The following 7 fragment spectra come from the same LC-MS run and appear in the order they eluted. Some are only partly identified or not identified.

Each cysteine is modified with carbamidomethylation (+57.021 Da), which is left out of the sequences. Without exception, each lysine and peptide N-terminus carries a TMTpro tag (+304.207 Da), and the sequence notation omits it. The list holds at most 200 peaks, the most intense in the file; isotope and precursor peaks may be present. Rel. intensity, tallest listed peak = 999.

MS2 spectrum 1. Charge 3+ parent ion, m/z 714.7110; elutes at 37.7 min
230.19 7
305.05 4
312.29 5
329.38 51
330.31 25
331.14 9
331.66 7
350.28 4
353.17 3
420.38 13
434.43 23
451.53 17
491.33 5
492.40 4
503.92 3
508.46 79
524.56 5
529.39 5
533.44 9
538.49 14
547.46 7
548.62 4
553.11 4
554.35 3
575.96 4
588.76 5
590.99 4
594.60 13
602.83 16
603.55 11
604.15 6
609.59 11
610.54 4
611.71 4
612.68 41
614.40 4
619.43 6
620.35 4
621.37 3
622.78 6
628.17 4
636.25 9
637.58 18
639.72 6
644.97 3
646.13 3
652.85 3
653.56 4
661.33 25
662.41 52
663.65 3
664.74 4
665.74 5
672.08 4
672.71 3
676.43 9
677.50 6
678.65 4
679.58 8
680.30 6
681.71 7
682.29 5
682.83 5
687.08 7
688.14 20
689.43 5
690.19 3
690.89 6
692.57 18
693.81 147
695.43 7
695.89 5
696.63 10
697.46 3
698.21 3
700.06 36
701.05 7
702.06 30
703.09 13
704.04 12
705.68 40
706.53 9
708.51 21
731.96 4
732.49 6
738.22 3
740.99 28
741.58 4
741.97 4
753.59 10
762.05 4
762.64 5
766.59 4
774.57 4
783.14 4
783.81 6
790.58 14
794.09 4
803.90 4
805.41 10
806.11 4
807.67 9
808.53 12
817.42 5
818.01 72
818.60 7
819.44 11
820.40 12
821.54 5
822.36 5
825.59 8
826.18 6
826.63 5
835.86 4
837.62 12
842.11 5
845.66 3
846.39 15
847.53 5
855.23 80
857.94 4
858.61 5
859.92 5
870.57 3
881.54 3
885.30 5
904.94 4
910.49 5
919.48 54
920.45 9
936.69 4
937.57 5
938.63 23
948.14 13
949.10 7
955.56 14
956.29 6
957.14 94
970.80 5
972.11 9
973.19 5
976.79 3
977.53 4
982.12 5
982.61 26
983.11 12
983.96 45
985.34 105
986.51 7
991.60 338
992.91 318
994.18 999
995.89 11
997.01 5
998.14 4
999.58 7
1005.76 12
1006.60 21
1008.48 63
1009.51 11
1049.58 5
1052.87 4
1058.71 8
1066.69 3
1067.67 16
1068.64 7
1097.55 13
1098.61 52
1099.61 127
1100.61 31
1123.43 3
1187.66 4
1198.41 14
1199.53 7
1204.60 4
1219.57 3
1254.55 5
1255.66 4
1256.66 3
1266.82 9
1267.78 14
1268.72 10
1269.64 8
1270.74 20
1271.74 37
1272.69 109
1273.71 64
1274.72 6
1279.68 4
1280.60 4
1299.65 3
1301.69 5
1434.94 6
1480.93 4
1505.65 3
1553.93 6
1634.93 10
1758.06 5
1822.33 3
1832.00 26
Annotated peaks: y2 508.46; y4 708.51; y6 938.63; y8(2+) 612.68; y10(2+) 740.99; y12(2+) 855.23; b3 662.41; b5 919.48; b11(2+) 818.01; b5 M+1 920.45
Assignment: EVEQERETEAEGK, 90%
Calculated mass: 2141.1097 Da; Intensity explained: 10%; Species: Mus musculus; Observed mass: 2141.111 Da

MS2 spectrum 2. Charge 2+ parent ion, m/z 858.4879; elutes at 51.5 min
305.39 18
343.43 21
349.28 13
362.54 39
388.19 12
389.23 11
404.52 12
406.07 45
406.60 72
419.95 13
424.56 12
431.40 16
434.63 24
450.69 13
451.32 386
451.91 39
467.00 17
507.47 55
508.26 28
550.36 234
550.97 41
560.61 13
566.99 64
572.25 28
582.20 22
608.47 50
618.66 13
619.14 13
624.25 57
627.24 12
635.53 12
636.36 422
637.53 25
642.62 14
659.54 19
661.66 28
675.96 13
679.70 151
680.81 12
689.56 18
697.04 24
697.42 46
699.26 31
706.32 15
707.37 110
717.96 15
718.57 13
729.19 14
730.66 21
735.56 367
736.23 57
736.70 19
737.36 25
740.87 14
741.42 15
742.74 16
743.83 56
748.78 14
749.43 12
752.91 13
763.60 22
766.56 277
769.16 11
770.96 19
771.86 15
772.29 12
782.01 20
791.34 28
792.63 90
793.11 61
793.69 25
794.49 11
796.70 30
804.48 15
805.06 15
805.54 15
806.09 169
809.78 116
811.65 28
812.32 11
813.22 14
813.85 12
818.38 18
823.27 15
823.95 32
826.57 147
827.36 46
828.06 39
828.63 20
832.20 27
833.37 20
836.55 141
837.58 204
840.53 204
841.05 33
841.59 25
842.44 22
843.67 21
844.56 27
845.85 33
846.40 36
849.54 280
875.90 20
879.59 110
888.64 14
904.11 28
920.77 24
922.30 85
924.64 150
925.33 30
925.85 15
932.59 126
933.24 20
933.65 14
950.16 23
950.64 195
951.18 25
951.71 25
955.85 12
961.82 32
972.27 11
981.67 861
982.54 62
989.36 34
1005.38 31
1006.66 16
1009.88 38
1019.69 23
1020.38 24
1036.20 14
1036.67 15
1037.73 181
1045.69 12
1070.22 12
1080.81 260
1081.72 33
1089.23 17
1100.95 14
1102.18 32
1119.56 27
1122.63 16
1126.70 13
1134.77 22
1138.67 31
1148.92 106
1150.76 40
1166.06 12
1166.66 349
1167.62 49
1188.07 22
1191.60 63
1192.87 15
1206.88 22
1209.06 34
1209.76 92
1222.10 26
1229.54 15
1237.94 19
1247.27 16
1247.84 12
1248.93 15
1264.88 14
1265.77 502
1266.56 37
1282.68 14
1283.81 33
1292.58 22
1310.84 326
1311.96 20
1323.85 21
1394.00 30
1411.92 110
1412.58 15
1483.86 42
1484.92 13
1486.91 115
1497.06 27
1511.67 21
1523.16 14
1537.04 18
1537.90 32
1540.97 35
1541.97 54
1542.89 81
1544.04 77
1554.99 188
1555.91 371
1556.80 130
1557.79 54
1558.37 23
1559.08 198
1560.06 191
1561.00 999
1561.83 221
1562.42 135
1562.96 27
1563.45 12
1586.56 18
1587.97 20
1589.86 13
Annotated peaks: y1 451.32; y2 550.36; y3 679.70; y4 766.56; y5 837.58; y6 924.64; y7 981.67; y8 1080.81; y9 1209.76; y10 1310.84; b2 507.47; b3 636.36; b4 735.56; b5 792.63; b6 879.59; b7 950.64; b8 1037.73; b9 1166.66; b10 1265.77; b7-H2O 932.59; b8-H2O 1019.69; a3 608.47; a9 1138.67; precursor-H2O(2+) 849.54; b3 M+1 637.53; y3 M+1 680.81; y7 M+1 982.54; y8 M+1 1081.72; b9 M+1 1167.62; y10 M+1 1311.96
Assignment: TTEVGSASEVK, 99%
Calculated mass: 1714.9598 Da; Intensity explained: 44%; Species: Mus musculus; Observed mass: 1714.961 Da

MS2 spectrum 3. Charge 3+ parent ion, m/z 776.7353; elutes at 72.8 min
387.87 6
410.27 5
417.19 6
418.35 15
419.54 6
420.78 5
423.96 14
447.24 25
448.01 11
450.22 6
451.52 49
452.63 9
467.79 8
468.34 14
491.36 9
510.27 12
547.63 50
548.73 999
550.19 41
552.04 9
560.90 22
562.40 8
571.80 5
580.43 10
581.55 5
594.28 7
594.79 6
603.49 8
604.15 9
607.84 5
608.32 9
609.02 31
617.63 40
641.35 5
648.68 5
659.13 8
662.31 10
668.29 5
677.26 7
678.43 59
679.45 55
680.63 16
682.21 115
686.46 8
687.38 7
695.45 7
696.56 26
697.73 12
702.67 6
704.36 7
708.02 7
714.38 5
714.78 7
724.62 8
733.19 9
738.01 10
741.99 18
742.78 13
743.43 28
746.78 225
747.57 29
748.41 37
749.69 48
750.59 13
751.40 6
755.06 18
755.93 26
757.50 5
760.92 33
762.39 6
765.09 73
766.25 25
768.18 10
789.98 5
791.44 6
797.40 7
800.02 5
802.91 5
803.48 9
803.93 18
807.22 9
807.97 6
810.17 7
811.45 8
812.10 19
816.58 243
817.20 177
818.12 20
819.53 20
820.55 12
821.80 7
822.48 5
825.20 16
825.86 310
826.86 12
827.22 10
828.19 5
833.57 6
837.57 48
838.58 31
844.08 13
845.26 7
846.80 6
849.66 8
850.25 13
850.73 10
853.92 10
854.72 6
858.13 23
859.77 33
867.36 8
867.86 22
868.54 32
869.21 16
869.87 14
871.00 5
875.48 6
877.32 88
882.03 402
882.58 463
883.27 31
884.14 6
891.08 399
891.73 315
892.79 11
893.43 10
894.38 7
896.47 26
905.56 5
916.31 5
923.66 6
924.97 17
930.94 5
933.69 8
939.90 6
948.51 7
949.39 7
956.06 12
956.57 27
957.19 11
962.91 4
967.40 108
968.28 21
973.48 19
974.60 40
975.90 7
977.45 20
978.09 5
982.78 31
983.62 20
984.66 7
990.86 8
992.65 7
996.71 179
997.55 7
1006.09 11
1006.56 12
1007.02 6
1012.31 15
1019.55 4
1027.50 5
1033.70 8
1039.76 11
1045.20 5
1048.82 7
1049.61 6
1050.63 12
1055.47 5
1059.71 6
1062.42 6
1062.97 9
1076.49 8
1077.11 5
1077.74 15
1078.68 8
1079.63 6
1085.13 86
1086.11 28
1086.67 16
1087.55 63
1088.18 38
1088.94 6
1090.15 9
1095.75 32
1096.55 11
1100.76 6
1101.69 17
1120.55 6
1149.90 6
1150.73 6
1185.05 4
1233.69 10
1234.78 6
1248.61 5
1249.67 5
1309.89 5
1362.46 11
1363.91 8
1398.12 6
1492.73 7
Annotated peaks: y1 451.52; y5 837.57; y7 1095.75; y11(2+) 748.41; y13(2+) 882.58; b7(2+) 560.90; b8(2+) 617.63; b9(2+) 682.21; b10(2+) 746.78; b12(2+) 825.86; b13(2+) 891.08; b12-H2O(2+) 816.58; y7(2+) or y2 548.73; y1 M+1 452.63; y5 M+1 838.58
Assignment: LM[Oxidation]HMADTIEEGTMPK, 75% / LMHM[Oxidation]ADTIEEGTMPK, 25%
Positional isomers that this scan does not fully resolve.
Species: Mus musculus; Observed mass: 2327.184 Da

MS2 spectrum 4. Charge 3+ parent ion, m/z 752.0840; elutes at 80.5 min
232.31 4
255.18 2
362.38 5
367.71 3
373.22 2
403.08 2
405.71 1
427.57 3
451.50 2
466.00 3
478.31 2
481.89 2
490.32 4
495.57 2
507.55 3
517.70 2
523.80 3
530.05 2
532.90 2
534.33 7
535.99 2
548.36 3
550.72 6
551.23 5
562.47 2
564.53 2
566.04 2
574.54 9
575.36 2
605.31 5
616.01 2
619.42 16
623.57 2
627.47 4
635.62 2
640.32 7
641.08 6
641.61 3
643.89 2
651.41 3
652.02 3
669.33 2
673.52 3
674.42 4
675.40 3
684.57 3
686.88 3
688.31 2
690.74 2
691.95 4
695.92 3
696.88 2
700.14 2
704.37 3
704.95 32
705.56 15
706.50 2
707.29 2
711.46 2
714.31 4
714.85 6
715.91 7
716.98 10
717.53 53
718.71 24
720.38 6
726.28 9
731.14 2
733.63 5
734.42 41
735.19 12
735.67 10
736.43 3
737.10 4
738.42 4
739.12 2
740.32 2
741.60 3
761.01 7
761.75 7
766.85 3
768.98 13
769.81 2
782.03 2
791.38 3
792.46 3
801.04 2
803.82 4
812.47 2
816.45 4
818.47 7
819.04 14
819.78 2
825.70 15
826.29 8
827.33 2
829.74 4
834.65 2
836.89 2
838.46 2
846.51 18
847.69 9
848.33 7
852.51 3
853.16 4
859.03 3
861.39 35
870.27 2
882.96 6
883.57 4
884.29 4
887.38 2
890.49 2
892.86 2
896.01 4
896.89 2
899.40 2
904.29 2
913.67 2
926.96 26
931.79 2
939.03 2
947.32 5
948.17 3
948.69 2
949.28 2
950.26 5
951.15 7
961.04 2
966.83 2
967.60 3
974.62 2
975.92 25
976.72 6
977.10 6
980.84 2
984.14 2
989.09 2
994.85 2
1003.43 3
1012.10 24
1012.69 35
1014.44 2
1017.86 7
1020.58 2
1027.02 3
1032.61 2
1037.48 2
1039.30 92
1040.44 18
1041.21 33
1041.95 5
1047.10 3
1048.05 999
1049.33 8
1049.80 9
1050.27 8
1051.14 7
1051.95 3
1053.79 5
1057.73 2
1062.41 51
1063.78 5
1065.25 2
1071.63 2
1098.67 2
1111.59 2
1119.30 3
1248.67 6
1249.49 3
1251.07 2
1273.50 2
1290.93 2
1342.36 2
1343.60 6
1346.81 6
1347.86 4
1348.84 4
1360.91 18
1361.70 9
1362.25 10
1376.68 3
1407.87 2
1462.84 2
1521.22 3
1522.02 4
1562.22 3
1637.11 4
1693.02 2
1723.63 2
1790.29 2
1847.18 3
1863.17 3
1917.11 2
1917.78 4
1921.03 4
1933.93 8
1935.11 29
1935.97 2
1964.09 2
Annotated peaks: b4 734.42; b10(2+) 861.39; b11(2+) 926.96; b12(2+) 975.92; b4-NH3 717.53; b4-NH3 M+1 718.71
Assignment: GQEDLKEQLAMVER, 90%
Calculated mass: 2253.2284 Da; Intensity explained: 9%; Observed mass: 2253.230 Da

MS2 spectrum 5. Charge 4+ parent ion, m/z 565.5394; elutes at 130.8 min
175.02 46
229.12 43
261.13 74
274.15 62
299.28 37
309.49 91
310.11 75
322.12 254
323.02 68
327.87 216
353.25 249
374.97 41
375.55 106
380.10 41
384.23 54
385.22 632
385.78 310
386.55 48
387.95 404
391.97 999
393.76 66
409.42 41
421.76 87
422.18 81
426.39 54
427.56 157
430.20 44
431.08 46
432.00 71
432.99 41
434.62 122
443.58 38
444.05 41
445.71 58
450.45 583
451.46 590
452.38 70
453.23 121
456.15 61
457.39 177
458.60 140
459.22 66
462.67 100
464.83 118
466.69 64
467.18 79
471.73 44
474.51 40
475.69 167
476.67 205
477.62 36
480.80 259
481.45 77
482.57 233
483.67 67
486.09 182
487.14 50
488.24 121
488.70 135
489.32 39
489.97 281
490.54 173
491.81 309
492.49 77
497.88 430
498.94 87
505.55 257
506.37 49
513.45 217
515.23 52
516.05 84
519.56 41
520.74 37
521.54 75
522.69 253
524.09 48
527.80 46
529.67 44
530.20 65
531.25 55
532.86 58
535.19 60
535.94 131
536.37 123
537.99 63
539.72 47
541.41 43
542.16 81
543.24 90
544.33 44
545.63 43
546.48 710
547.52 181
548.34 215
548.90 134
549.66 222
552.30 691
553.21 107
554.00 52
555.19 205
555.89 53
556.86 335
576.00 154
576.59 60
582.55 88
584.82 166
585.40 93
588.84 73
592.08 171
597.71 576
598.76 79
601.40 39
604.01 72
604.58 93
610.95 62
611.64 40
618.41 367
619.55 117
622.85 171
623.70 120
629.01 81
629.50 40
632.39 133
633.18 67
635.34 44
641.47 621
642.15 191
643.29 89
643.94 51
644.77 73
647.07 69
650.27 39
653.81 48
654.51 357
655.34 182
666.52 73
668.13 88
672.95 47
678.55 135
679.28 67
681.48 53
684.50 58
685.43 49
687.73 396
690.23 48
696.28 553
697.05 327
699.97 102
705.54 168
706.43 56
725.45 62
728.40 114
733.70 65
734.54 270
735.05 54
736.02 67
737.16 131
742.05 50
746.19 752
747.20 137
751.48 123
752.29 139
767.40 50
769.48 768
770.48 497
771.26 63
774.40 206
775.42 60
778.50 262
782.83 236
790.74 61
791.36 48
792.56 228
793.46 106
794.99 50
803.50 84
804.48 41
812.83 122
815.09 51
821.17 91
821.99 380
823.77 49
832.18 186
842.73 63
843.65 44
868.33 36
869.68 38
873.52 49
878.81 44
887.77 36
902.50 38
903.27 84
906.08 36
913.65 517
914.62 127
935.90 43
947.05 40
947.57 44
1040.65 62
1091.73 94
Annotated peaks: y3 450.45; y4 597.71; y5 654.51; y6 769.48; y9 1040.65; y11(2+) 641.47; y12(2+) 734.54; y16(2+) 913.65; b2 505.55; b3 618.41; b4 705.54; b5 792.56; b7 1091.73; b9(2+) 668.13; b10(2+) 696.28; b11(2+) 746.19; b12(2+) 803.50; b13(2+) 832.18; y6-H2O 751.48; b2 M+1 506.37; y4 M+1 598.76; b3 M+1 619.55; y5 M+1 655.34; b4 M+1 706.43; y6 M+1 770.48; b5 M+1 793.46
Assignment: EALSSWLQDGVDGFQFR, 99%
Calculated mass: 2258.1292 Da; Intensity explained: 27%; Species: Mus musculus; Observed mass: 2258.128 Da

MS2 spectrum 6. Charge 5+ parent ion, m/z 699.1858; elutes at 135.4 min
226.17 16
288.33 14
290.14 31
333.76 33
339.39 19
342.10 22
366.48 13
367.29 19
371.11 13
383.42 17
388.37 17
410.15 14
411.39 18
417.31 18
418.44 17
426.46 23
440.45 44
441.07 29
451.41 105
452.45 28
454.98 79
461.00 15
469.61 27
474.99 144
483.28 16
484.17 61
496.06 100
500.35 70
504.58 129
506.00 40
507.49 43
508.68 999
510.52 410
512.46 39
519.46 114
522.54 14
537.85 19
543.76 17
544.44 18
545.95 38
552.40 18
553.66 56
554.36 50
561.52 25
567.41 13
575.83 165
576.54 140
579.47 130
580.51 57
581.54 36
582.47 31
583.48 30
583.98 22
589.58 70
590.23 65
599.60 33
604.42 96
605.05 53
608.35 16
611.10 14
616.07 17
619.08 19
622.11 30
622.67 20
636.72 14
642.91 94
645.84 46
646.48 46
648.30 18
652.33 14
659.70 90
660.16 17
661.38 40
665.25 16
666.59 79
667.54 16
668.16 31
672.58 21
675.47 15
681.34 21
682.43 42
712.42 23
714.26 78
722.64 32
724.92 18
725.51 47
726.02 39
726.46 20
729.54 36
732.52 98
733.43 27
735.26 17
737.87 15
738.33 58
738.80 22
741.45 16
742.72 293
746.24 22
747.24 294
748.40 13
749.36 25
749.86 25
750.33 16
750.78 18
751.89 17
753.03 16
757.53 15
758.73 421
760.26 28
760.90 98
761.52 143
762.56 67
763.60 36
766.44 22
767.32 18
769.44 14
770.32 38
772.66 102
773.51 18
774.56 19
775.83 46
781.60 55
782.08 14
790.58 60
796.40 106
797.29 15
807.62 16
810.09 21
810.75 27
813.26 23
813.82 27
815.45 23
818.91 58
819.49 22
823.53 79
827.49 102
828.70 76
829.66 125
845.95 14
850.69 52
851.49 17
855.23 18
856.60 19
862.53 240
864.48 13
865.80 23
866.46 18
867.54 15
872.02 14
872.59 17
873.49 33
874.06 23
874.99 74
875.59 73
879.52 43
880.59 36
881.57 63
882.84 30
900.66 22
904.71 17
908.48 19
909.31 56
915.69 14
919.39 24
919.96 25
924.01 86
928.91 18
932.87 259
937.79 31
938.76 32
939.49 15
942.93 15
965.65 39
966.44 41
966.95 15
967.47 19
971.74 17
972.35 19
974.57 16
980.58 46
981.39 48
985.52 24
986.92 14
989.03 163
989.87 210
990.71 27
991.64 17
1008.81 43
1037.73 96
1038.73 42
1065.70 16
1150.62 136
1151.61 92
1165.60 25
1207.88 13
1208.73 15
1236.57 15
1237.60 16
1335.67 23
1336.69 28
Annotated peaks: y1 451.41; y3 579.47; y4 666.59; y8(2+) 504.58; y13(2+) 758.73; b3 661.38; b4 732.52; b5 879.52; b7(2+) 519.46; b8 1150.62; b9(2+) 604.42; b15(2+) 932.87; b16(2+) 989.03; b5-NH3 862.53; b7-H2O(2+) 510.52; b7 or b17(2+) 1037.73; y1 M+1 452.45; y3 M+1 580.51; y4 M+1 667.54; b4 M+1 733.43; b8 M+1 1151.61
Assignment: LQDAFSAIGQNADLDLPQIAVVGGQSAGK, 99%
Calculated mass: 3490.8917 Da; Intensity explained: 26%; Species: Mus musculus; Observed mass: 3490.893 Da

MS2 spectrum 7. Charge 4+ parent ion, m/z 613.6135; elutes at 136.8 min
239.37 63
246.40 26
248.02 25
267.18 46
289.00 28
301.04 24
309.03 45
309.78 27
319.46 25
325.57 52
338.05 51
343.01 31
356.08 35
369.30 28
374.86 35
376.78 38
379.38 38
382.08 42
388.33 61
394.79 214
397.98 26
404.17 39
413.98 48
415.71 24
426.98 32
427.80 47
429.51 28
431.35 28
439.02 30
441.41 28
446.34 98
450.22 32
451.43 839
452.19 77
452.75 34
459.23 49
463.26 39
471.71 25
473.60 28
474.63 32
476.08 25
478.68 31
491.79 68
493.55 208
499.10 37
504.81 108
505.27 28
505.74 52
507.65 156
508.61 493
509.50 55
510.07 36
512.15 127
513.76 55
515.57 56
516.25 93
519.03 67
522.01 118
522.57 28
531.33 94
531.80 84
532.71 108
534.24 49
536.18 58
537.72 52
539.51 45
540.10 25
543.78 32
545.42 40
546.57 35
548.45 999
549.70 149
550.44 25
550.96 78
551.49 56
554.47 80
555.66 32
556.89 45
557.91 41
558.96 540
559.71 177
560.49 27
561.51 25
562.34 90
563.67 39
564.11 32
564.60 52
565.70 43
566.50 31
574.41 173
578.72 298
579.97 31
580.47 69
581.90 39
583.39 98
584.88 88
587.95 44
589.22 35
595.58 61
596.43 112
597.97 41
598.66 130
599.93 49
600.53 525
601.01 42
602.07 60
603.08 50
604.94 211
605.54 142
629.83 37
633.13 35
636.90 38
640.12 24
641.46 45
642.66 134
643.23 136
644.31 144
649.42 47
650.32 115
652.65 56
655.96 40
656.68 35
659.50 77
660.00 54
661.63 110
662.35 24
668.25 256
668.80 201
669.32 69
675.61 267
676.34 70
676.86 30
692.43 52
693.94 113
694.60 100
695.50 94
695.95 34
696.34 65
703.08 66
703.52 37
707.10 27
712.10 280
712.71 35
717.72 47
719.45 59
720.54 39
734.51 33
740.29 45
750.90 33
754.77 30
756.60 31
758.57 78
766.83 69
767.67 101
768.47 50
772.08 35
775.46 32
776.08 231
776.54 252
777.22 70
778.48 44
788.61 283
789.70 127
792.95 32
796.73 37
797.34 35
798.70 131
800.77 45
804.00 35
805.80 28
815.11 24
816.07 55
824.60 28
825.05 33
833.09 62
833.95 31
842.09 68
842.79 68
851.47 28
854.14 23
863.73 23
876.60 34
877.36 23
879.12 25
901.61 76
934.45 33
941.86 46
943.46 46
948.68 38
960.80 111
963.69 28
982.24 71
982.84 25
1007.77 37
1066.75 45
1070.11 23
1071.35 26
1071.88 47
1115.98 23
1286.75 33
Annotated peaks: y1 451.43; y2 508.61; y3 595.58; y9(2+) 583.39; y11(2+) 668.80; y12(2+) 712.10; y13(2+) 776.08; b4 675.61; b5 788.61; b6 901.61; b8(2+) 558.96; b10(2+) 644.31; b13(2+) 798.70; y2 M+1 509.50; b5 M+1 789.70
Assignment: DLAALLQSGLPLVSSSSGK, 99%
Calculated mass: 2450.4241 Da; Intensity explained: 24%; Species: Mus musculus; Observed mass: 2450.425 Da

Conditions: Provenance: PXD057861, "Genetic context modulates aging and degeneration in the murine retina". Sample from Mus musculus. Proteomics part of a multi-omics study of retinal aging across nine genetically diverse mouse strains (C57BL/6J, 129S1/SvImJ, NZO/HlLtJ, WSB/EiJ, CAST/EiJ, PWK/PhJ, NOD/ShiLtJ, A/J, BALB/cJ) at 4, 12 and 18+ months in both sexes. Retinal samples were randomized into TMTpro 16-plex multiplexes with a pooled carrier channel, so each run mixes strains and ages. Proteolysis was carried out with trypsin. Acquired on Orbitrap Eclipse with CID. MS2 resolution: low (0.5 m/z tolerance).